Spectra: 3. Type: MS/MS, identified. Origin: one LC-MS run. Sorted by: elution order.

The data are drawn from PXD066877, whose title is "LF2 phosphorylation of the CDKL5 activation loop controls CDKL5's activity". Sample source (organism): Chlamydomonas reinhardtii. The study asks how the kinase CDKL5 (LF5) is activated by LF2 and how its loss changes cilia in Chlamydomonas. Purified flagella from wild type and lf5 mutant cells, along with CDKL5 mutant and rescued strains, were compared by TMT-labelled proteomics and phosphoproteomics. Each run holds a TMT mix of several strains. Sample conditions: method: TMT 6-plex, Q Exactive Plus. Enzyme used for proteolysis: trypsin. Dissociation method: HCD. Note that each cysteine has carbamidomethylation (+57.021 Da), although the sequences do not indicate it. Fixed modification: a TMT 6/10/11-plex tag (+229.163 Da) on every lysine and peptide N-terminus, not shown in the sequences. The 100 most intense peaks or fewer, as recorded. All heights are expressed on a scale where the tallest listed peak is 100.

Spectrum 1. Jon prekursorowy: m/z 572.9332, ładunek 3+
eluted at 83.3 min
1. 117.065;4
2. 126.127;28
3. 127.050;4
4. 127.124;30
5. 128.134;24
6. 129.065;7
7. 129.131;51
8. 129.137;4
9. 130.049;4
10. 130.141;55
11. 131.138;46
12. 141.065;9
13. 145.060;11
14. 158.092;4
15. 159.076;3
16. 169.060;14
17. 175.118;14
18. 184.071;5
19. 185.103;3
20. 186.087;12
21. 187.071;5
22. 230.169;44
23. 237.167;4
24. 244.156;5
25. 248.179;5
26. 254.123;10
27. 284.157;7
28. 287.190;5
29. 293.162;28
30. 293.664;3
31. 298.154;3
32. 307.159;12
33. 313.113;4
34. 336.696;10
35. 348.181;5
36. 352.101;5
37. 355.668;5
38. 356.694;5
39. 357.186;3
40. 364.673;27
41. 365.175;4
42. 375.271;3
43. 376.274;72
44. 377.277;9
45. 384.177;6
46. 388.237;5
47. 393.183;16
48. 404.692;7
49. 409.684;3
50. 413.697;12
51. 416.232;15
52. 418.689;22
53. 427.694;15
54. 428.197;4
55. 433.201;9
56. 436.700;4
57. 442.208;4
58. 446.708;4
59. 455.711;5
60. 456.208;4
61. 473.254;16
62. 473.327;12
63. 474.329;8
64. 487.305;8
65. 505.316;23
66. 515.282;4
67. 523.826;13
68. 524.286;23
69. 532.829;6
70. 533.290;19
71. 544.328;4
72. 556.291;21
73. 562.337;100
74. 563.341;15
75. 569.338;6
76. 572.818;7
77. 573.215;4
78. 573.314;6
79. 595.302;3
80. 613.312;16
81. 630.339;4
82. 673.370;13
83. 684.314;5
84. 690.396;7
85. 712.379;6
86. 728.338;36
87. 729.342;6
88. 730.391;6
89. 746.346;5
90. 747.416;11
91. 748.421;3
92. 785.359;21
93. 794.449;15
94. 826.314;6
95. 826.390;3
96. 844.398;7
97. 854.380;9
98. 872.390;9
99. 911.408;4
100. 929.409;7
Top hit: GEGT[Phospho]GDGSGQGEK
Match confidence: 99%
Elemental formula: C60[13C]8H112N17[15N]2O30P
Protein's organism: Chlamydomonas reinhardtii
Identified fragments: 562.337 is y3; 376.274 is y1; 130.141 is tag reporter; 129.131 is tag reporter; 131.138 is tag reporter; 230.169 is tag ion; 728.338 is b6-H3PO4; 127.124 is tag reporter; 126.127 is tag reporter; 128.134 is tag reporter; 505.316 is y2; 556.291 is b4-H3PO4; 785.359 is b7-H3PO4; 473.254 is b3; 613.312 is b5-H3PO4; 563.341 is y3 isotope; 416.232 is b2; 169.060 is internal-EG-H2O; 673.370 is y4-NH3; 186.087 is internal-GQ; 145.060 is internal-GS; 747.416 is y5; 336.696 is y4-H2O 2+; 377.277 is y1 isotope; 872.390 is b8-H3PO4; 487.305 is y2-H2O; 929.409 is b9-H3PO4; 690.396 is y4; 730.391 is y5-NH3; 826.314 is b6; 729.342 is b6-H3PO4 isotope; 388.237 is a2; 187.071 is internal-EG; 244.156 is y2-H2O 2+; 287.190 is b1; 127.050 is internal-GS-H2O; 158.092 is internal-GQ-CO; 117.065 is internal-GS-CO; 129.137 is tag reporter; 544.328 is y3-H2O; 159.076 is internal-EG-CO; 748.421 is y5 isotope

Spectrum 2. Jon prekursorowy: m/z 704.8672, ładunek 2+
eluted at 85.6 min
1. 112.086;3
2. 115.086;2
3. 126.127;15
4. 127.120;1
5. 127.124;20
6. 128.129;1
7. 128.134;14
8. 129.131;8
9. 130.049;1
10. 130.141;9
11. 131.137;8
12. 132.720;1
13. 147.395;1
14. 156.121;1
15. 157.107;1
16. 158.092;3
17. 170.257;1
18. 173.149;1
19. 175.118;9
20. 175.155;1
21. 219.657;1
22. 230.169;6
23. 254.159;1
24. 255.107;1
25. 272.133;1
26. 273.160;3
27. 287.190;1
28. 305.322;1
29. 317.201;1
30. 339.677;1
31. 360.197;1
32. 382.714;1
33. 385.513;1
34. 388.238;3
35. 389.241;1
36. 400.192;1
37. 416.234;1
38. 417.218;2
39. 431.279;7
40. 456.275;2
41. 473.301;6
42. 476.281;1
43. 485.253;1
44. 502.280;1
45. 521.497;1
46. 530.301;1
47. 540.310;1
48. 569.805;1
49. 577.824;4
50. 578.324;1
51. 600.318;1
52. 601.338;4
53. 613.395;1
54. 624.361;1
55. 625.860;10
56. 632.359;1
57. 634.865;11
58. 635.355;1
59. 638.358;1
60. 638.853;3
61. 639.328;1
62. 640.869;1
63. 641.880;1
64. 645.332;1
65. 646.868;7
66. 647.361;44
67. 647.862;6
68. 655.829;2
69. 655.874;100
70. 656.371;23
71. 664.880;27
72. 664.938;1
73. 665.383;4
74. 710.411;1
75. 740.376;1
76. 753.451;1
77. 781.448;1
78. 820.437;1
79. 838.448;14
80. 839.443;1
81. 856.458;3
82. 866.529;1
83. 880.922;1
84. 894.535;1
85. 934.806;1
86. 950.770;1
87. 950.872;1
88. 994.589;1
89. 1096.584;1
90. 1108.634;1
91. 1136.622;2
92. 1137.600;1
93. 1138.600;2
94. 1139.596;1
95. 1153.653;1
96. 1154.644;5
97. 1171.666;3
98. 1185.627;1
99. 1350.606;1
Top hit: SRPAS[Phospho]ALGAGGR
Match confidence: 90%
Elemental formula: C52[13C]4H99N19[15N]O20P
Protein's organism: Chlamydomonas reinhardtii
Identified fragments: 655.874 is precursor-H3PO4 2+; 656.371 is precursor-H3PO4 2+ isotope; 127.124 is tag reporter; 126.127 is tag reporter; 838.448 is y10-H3PO4; 128.134 is tag reporter; 130.141 is tag reporter; 175.118 is y1; 129.131 is tag reporter; 131.137 is tag reporter; 473.301 is b2; 230.169 is tag ion; 601.338 is y7; 112.086 is imm R-NH3; 158.092 is y1-NH3; 1136.622 is b11-H3PO4; 456.275 is b2-NH3; 417.218 is y5; 710.411 is b5-H3PO4; 540.310 is b10-H3PO4 2+; 157.107 is y1-H2O; 272.133 is y3-NH3; 894.535 is b7-H3PO4; 360.197 is y4; 781.448 is b6-H3PO4; 530.301 is y6; 624.361 is b4-NH3; 317.201 is b1; 476.281 is b8-H3PO4 2+; 128.129 is tag reporter; 400.192 is y5-NH3; 254.159 is internal-RP; 127.120 is tag reporter

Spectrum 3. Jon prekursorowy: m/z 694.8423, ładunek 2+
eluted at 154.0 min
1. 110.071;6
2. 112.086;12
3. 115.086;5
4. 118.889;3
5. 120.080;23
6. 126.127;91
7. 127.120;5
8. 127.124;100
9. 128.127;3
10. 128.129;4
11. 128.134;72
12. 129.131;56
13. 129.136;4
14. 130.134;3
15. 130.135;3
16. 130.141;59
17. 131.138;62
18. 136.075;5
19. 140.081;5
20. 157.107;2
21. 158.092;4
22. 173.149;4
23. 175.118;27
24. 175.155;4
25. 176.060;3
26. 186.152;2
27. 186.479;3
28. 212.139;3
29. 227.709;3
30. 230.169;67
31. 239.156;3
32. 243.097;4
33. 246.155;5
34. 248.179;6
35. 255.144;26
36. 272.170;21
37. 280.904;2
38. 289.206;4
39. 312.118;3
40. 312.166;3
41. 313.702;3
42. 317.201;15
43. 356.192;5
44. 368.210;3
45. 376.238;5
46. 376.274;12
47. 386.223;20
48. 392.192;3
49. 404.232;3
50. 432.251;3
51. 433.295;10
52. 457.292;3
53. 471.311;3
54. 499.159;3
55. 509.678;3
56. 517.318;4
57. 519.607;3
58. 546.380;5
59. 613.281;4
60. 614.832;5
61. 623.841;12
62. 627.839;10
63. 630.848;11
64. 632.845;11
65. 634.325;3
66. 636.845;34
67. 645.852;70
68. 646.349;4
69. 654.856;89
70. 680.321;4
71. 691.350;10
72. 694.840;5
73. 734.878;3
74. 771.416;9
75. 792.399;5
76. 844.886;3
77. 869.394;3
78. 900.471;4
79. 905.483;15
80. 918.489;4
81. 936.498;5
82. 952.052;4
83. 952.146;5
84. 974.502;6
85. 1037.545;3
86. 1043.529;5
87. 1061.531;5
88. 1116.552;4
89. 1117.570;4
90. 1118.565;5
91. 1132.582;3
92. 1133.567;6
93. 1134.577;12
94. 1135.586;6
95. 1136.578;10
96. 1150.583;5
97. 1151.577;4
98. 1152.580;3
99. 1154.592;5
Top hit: SS[Phospho]LTGGGFTPR
Match confidence: 90%
Other candidates: SSLT[Phospho]GGGFTPR (10%)
Positional isomers that this scan does not fully resolve.
Elemental formula: C54[13C]4H95N15[15N]O21P
Protein's organism: Chlamydomonas reinhardtii
Identified fragments for the leading candidate: 127.124 is tag reporter; 126.127 is tag reporter; 128.134 is tag reporter; 645.852 is precursor-H3PO4 2+; 230.169 is tag ion; 131.138 is tag reporter; 130.141 is tag reporter; 129.131 is tag reporter; 175.118 is y1; 255.144 is y2-NH3; 120.080 is imm F; 272.170 is y2; 386.223 is b2-H3PO4; 905.483 is y9; 317.201 is b1; 112.086 is imm R-NH3; 691.350 is y7; 771.416 is b7-H3PO4; 974.502 is y10-H3PO4; 792.399 is y8; 694.840 is precursor 2+; 127.120 is tag reporter; 356.192 is y3-NH3; 289.206 is a1; 680.321 is b4-H2O; 646.349 is precursor-H3PO4 2+ isotope; 129.136 is tag reporter; 158.092 is y1-NH3; 128.129 is tag reporter; 918.489 is b8-H3PO4; 634.325 is y6; 869.394 is b7; 128.127 is tag reporter; 130.135 is tag reporter; 130.134 is tag reporter; 157.107 is y1-H2O